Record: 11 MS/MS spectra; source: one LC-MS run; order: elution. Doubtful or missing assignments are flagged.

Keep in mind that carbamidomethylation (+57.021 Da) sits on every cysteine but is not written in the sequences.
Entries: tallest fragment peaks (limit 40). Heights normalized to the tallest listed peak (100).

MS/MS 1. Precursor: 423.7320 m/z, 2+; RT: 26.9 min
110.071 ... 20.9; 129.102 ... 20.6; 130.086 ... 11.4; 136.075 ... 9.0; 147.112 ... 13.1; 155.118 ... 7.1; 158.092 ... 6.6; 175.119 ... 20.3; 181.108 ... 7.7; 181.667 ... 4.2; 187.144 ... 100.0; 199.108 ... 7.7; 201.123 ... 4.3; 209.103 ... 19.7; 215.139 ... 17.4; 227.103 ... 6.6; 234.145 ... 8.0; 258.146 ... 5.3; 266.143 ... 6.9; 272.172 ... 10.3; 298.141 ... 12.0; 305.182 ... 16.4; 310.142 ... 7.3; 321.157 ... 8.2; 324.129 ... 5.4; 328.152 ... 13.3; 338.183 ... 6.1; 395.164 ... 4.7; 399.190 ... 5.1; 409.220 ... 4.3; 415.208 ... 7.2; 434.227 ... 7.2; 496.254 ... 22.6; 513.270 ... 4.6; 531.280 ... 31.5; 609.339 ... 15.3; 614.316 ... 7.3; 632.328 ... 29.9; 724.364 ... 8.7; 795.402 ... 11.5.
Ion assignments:
y1 +K 147.11
y2 +S 234.15
y3 +A 305.18
y4 +E 434.23
y5 +P 531.28
y5++ 266.14
y6 +T 632.33
b2 +TL 215.14
y1-H2O 129.10
y1-NH3 130.09
y4-NH3++ 209.10
y5-H2O 513.27
y6-H2O 614.32
a2 187.14
int(TP) 199.11
int(PE) 227.10
int(PEA) 298.14
int(TPE-H2O) 310.14
int(TPE) 328.15
int(TPEA) 399.19
Peptide matches:
#1 TLTPEASK, probability 99%
Calculated monoisotopic mass: 845.4494 Da; Precursor mass error: -0.0 ppm; Explained intensity: 65%; Species: Mycobacterium tuberculosis
Likely co-fragmented peptide: KHAHADLSAYR [z=3] - y1 175.12, y2 338.18, y3 409.22, y4 496.25, y5 609.34, y6 724.36, y7 795.40

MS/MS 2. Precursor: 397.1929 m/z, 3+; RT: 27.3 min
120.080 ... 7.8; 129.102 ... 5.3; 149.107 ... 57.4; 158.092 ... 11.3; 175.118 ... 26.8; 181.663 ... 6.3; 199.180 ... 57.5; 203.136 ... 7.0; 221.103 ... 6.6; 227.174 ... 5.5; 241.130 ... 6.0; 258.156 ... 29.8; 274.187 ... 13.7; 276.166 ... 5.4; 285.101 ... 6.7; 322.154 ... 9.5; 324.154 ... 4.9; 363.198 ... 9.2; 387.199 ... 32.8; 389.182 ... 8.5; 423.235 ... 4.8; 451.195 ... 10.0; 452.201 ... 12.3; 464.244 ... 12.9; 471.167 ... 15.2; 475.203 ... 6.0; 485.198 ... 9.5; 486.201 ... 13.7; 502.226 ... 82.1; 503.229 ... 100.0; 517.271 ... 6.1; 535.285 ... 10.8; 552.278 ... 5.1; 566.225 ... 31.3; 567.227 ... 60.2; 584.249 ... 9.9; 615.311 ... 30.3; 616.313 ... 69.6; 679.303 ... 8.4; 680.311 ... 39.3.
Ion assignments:
y1 +R 175.12
y3 +TS 363.20
y4 +T 464.24
y5 +A 535.29
b2 +M[Oxidation]H 285.10
b4 +AD 471.17
b5 +L 584.25
y1-NH3 158.09
y5-H2O 517.27
b2-CH4SO 221.10
Peptide matches:
#1 M[Oxidation]HADLAATTSR, probability 90%
Calculated monoisotopic mass: 1188.5557 Da; Precursor mass error: +1.0 ppm; Explained intensity: 13%; Species: Mycobacterium tuberculosis

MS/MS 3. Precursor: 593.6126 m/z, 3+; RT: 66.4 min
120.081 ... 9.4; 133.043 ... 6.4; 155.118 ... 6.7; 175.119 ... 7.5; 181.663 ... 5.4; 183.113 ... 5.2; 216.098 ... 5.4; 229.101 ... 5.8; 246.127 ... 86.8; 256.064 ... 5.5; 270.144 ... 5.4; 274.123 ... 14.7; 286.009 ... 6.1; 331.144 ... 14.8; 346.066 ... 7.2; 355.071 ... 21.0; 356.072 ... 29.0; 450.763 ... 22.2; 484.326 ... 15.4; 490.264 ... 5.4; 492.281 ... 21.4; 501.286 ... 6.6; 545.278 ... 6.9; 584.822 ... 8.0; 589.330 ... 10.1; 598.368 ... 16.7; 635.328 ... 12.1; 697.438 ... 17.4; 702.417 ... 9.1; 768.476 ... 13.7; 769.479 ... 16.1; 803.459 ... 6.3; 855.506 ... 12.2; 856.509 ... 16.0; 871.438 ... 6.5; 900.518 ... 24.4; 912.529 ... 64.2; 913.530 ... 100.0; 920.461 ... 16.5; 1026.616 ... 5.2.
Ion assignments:
y1 +R 175.12
y5 635.33
y8 +PST 920.46
Imm-F 120.08
Peptide matches:
#1 AAFDNGPWPSTPPHER, probability 60%
Likely co-fragmented peptide: CLGSAVNPVLR [z=2] - b2 274.12, b3 331.14, y4 484.33, y5 598.37, y6 697.44, y7 768.48, y8 855.51, y9 912.53

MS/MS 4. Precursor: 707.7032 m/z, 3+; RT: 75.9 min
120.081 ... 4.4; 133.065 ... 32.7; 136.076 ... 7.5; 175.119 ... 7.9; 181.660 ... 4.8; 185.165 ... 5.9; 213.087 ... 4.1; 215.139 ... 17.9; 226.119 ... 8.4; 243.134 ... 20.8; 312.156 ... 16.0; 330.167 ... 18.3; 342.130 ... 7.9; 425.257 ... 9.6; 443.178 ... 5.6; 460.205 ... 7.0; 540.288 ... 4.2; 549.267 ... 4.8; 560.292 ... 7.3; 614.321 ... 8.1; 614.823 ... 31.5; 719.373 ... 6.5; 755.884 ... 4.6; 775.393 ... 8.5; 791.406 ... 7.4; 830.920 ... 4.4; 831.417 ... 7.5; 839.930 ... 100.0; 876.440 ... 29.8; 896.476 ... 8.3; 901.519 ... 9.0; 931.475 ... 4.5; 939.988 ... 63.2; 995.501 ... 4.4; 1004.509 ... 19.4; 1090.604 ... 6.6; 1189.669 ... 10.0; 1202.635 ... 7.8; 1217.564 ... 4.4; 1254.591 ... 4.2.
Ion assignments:
y1 +R 175.12
y3 +LH 425.26
y4 +D 540.29
y12++ 755.88
y14++ +PA 839.93
y15++ +L 896.48
y16++ +S 939.99
y17++ +E 1004.51
b2 +IE 243.13
b3 +S 330.17
b14++ 791.41
y14-H2O++ 830.92
y14-NH3++ 831.42
y16-NH3++ 931.48
y17-H2O++ 995.50
b3-H2O 312.16
a2 215.14
Peptide matches:
#1 IESLPASQRDEIIEDLHR, probability 90%
Calculated monoisotopic mass: 2120.0862 Da; Precursor mass error: +0.7 ppm; Explained intensity: 58%; Species: Mycobacterium tuberculosis

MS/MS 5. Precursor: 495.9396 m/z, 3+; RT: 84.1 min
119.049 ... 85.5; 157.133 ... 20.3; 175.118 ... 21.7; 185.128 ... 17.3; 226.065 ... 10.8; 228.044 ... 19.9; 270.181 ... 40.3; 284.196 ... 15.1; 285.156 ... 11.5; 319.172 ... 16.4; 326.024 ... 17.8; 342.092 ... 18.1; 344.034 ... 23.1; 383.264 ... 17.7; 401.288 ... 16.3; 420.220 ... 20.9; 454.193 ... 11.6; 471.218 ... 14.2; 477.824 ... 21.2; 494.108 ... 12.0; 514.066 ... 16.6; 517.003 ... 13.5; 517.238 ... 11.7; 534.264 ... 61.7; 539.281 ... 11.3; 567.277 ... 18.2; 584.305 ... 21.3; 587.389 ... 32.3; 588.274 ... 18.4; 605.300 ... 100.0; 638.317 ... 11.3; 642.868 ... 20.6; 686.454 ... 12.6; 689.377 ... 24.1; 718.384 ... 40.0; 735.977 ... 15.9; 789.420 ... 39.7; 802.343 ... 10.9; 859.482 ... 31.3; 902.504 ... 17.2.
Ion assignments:
y1 +R 175.12
y3 +GS 319.17
y4 +T 420.22
y5 +N 534.26
y6 +A 605.30
y7 +I 718.38
y8 +A 789.42
y9 +L 902.50
b2 +LA 185.13
b5 +DNG 471.22
b6 +I 584.31
y5-NH3 517.24
y6-NH3 588.27
b5-NH3 454.19
b6-NH3 567.28
a2 157.13
int(GIL) 284.20
int(NGI) 285.16
Peptide matches:
#1 LADNGILAIANTGSR, probability 99%
Calculated monoisotopic mass: 1484.7947 Da; Precursor mass error: +1.5 ppm; Explained intensity: 50%; Species: Mycobacterium tuberculosis

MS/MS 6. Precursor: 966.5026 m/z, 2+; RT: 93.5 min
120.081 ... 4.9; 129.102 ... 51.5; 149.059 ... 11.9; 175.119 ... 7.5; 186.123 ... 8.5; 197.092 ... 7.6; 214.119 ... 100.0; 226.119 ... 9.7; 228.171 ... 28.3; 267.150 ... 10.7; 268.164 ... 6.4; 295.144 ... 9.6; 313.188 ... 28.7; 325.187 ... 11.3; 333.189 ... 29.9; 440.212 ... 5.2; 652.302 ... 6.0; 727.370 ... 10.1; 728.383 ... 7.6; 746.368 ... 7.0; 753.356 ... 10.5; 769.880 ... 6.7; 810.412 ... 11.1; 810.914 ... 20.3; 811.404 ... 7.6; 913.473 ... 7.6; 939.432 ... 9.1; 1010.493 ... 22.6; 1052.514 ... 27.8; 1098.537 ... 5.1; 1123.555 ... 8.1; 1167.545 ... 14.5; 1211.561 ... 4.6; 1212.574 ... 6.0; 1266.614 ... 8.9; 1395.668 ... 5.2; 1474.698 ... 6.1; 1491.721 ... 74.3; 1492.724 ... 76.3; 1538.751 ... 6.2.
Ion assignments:
y1 +R 175.12
y3 +TG 333.19
y6 +FGD 652.30
y7 +T 753.36
y8 +W 939.43
y9 +L 1052.51
y10 +D 1167.55
y11 +V 1266.61
y13 +PQ 1491.72
y13++ 746.37
y14++ +K 810.41
b2 +VN 214.12
b3 +V 313.19
y13-NH3 1474.70
b2-NH3 197.09
a2 186.12
int(PQ) 226.12
int(VK) 228.17
int(PQV) 325.19
int(PQVD) 440.21
Imm-F 120.08
y14++ M+1 810.91
y13 M+1 1492.72
Peptide matches:
#1 VNVKPQVDLWTFGDTGR, probability 99%
Calculated monoisotopic mass: 1930.9901 Da; Precursor mass error: +0.3 ppm; Explained intensity: 73%; Species: Mycobacterium tuberculosis

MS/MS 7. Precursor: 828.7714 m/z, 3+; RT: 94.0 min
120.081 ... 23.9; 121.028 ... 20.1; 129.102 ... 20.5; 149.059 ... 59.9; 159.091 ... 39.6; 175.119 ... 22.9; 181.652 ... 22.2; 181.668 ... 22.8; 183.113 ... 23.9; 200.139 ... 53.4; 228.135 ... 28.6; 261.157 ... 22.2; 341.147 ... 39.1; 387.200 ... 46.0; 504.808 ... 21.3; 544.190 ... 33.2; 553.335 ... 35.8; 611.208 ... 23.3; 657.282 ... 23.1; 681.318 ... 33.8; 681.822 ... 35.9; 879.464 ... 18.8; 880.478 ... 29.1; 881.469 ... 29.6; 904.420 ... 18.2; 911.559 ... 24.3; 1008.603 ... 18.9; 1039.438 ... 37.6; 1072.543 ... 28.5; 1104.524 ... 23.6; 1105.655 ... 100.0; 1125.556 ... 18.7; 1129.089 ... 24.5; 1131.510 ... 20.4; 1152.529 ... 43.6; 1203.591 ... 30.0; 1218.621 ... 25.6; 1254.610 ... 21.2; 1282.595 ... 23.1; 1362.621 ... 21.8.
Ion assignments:
y2 +NK 261.16
y8 911.56
y9 +P 1008.60
y9++ 504.81
y10 +P 1105.66
y10++ 553.34
y20++ 1072.54
y21++ +I 1129.09
b2 +QV 228.14
y1-H2O 129.10
b13-NH3 1362.62
b13-H2O++ 681.32
b13-NH3++ 681.82
a2 200.14
Peptide matches:
#1 QVISEVIADHDGDPPPELLVVNK, probability 90%
Calculated monoisotopic mass: 2483.2908 Da; Precursor mass error: +0.6 ppm; Explained intensity: 39%; Species: Mycobacterium tuberculosis

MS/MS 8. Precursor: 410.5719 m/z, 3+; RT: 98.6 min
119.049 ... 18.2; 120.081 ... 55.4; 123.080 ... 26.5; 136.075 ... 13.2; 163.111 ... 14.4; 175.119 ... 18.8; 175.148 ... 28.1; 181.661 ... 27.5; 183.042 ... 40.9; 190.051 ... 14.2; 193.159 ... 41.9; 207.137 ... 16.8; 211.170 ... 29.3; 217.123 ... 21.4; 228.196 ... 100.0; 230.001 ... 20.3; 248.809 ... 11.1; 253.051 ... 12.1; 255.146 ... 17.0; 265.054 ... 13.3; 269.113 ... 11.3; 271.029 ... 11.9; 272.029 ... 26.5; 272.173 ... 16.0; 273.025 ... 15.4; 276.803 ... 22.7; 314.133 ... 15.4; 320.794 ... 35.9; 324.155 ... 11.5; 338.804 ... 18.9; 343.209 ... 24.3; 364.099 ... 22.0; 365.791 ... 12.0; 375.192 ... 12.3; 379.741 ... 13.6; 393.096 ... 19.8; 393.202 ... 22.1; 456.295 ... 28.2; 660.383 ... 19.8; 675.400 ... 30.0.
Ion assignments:
y1 +R 175.12
y2 +P 272.17
y3 +A 343.21
y4 +L 456.30
y6 +GF 660.38
y2-NH3 255.15
Imm-F 120.08
Peptide matches:
#1 GGQTLIGFLAPR, probability 90%
Calculated monoisotopic mass: 1228.6928 Da; Precursor mass error: +0.9 ppm; Explained intensity: 19%; Species: Mycobacterium tuberculosis

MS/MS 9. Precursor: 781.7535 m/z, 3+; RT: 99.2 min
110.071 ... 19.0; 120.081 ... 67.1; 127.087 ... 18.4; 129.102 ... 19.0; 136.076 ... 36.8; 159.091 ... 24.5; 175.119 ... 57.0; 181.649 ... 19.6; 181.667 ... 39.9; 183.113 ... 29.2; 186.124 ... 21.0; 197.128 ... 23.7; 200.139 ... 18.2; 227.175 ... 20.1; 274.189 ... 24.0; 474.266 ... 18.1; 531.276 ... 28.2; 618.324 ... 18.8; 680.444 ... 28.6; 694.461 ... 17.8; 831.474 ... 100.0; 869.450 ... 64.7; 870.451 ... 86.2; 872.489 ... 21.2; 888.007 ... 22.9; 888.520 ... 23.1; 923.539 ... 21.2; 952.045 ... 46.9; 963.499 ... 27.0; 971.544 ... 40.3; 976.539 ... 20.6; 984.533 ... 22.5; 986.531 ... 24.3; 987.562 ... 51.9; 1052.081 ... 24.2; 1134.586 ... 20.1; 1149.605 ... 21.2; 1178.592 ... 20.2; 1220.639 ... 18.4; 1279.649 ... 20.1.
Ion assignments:
y1 +R 175.12
y9 872.49
y10 +N 986.53
y11 +Y 1149.61
y12 +A 1220.64
b10 976.54
Imm-F 120.08
Imm-Y 136.08
Peptide matches:
#1 LPQLTPPGTAFAYNNSGLVVAGR, probability 90%
Calculated monoisotopic mass: 2342.2383 Da; Precursor mass error: +0.2 ppm; Explained intensity: 21%; Species: Mycobacterium tuberculosis

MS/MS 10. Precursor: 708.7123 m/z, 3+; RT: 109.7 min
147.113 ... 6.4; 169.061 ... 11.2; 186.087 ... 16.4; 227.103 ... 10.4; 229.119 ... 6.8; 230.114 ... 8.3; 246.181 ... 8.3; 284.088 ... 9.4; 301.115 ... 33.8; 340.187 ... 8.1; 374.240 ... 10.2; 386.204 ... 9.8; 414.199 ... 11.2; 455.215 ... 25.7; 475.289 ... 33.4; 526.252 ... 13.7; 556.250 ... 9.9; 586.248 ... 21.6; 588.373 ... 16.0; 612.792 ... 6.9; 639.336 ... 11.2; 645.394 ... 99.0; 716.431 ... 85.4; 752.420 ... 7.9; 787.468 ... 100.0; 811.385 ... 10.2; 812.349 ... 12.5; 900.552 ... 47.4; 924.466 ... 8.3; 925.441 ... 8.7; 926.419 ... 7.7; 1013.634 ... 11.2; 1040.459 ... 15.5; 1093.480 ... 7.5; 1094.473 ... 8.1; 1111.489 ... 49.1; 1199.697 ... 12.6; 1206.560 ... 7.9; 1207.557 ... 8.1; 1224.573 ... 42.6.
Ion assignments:
y1 +K 147.11
y2 +V 246.18
y3 +Q 374.24
y4 +T 475.29
y5 +I 588.37
y6 +G 645.39
y7 +A 716.43
y8 +A 787.47
y9 +L 900.55
y10 +L 1013.63
y12 +DA 1199.70
b2 +GQ 186.09
b3 +D 301.12
b4 +L 414.20
b6 +GD 586.25
b8 +PE 812.35
b10 +ID 1040.46
b11 +A 1111.49
b12 +L 1224.57
b2-NH3 169.06
b3-NH3 284.09
b11-H2O 1093.48
b11-NH3 1094.47
b12-H2O 1206.56
b12-NH3 1207.56
a4 386.20
int(PE) 227.10
int(DL) 229.12
int(TQ) 230.11
int(PEI) 340.19
int(DPEI) 455.22
int(PEIDA) 526.25
int(PEIDAL) 639.34
Peptide matches:
#1 GQDLGDPEIDALLAAGITQVK, probability 99%
Calculated monoisotopic mass: 2123.1110 Da; Precursor mass error: +1.9 ppm; Explained intensity: 93%; Species: Mycobacterium tuberculosis

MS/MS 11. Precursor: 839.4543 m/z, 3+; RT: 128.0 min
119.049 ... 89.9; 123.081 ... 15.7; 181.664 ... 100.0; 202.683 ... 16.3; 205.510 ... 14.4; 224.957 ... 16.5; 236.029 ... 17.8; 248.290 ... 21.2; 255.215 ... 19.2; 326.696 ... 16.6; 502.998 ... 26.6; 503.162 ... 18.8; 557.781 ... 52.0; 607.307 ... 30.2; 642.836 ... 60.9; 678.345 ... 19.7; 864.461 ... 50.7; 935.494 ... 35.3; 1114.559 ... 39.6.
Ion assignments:
y8 864.46
y9 +A 935.49
b11 1114.56
Peptide matches:
#1 VPGGDVNQYLAVAALIAGGLYGIER, probability 60%

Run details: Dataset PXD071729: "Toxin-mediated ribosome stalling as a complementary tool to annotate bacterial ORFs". Taxon: Mycobacterium tuberculosis H37Rv. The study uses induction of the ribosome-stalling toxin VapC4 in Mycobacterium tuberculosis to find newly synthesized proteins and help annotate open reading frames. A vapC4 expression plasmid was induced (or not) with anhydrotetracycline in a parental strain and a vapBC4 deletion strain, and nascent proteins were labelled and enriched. The protein sample was treated with trypsin for digestion. These spectra were measured on Orbitrap Eclipse.